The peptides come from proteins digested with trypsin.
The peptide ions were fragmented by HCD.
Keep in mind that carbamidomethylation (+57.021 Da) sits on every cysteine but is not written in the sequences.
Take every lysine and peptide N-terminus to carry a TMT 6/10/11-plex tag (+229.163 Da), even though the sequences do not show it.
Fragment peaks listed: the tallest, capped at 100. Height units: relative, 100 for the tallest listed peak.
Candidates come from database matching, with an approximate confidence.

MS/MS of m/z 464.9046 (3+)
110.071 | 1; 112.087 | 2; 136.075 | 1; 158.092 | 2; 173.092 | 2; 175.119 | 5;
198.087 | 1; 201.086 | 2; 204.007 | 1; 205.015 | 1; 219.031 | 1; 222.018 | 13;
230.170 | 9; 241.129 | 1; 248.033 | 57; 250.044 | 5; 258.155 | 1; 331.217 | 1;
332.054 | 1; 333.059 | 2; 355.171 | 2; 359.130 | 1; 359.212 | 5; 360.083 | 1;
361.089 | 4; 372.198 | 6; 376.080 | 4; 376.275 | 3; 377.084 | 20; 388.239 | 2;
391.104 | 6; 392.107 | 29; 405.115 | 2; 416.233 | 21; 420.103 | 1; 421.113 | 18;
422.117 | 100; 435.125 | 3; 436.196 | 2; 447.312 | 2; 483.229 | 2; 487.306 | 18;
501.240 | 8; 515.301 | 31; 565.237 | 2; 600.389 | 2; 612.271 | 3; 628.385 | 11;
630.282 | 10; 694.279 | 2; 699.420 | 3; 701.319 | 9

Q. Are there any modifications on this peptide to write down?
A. Yes, report oxidation on M9.

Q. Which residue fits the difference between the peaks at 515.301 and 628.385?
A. The gap comes to 113.084. The residue that fits is leucine or isoleucine (L/I), residue mass 113.084.

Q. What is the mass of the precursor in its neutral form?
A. 1391.692 Da, where the mass equals 3 times (m/z − 1.00728).

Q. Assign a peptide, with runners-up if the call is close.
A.
#1 EGVLAEENM[+15.9949]R: 0.99

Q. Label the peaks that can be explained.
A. Imm-R-NH3 (112.087), y1-NH3 (158.092), y1 (175.119), whole tag (230.170), y2-CH4SO (258.155), a1 (331.217), b1 (359.212), y3-CH4SO (372.198), a2 (388.239), b2 (416.233), y3 (436.196), a3 (487.306), y4-CH4SO (501.240), b3 (515.301), y4 (565.237), a4 (600.389), b4 (628.385), y5-CH4SO (630.282), y5 (694.279), b5 (699.420), y6-CH4SO (701.319)